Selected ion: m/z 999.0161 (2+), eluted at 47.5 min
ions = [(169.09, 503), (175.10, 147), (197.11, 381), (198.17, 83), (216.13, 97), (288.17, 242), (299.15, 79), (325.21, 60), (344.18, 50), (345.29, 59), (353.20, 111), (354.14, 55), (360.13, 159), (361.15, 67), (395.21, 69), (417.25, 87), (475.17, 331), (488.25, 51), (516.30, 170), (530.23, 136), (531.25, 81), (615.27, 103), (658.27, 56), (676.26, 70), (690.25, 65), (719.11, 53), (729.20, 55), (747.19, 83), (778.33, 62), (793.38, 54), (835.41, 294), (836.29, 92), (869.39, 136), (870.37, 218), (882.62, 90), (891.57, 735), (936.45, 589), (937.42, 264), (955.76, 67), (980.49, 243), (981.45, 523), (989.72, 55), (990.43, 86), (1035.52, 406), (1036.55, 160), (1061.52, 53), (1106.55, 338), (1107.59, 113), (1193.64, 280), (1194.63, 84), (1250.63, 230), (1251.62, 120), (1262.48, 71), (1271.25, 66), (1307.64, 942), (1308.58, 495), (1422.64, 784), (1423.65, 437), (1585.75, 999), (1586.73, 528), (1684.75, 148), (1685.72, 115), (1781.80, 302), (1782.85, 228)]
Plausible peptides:
1. SKPVYDGGSAVTGYVVEIR (prob. 0.99)
Theoretical neutral mass: 1996.0266 Da
Precursor error: -4.5 ppm
Intensity explained: 73%
From protein: Titin (TTN, Q8WZ42)
Position in protein: 28115-28133
Species: Homo sapiens
Peptide ends: one end was not made by the enzyme
Residues whose order the peaks leave open: none
Interpreted peaks:
1585.75 y15
1307.64 y13
1422.64 y14
891.57 y17²⁺
936.45 y8
1586.73 y15 M+1
1308.58 y13 M+1
1423.65 y14 M+1
1035.52 y9
1106.55 y10
1781.80 y17
835.41 y7
1193.64 y11
937.42 y8 M+1
288.17 y2
1250.63 y12
1782.85 y17 M+1
516.30 y4
1036.55 y9 M+1
1684.75 y16
175.10 y1
1251.62 y12 M+1
1685.72 y16 M+1
1107.59 y10 M+1
615.27 y5
216.13 b2
836.29 y7 M+1
882.62 y17-H2O²⁺
417.25 y3
1194.63 y11 M+1
747.19 b7
395.21 b4-NH3
955.76 y18²⁺
690.25 b6
778.33 y6
729.20 b7-H2O
793.38 y15²⁺
1061.52 b11

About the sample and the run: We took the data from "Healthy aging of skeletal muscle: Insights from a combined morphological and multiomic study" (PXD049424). This one is from Homo sapiens. The sample: material: skeletal muscle biopsy; clinical group: healthy (no neuromuscular disorder); extract: whole tissue protein lysate, tryptic digest. For digestion, trypsin was used. The instrument was Orbitrap Fusion Lumos, and the fragmentation method was HCD. The fragment scans are low resolution (about ±0.5 m/z).